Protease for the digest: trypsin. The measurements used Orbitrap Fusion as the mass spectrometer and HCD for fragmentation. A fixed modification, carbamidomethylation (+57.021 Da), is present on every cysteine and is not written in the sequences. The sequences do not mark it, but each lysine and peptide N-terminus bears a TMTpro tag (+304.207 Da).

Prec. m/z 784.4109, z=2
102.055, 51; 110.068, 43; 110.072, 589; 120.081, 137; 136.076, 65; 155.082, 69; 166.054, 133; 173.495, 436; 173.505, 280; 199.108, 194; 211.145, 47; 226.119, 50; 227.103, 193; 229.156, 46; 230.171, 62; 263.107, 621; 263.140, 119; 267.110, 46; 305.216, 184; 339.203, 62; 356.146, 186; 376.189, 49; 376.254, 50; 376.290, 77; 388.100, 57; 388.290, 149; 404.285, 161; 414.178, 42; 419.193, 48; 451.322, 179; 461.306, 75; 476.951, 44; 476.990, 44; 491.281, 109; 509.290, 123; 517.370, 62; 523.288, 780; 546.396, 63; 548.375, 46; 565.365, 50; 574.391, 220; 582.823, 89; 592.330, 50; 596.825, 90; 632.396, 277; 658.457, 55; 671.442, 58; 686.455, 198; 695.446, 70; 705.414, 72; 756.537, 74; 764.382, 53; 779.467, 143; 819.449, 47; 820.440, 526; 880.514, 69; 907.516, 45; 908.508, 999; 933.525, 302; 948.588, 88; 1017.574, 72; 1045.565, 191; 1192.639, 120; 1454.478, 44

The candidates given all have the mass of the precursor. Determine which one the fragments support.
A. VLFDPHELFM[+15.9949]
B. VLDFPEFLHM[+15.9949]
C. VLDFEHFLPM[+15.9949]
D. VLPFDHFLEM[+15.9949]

Pick C, VLDFEHFLPM[+15.9949]. For the b and y ions, the match counts are 4 for A, 5 for B, 12 for C and 3 for D.

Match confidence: very high
Labelled peaks:
102.055	imm(E)
110.072	imm(H)
120.081	imm(F)
166.054	y1
199.108	y2-CH4SO
211.145	int(LP)
263.107	y2
267.110	int(EH)
305.216	tag ion
376.189	y3
376.290	a1
404.285	b1
414.178	int(FEH)
517.370	b2
523.288	b6^2
596.825	b7^2
632.396	b3
779.467	b4
880.514	a5
908.508	b5
1017.574	a6
1045.565	b6
1192.639	b7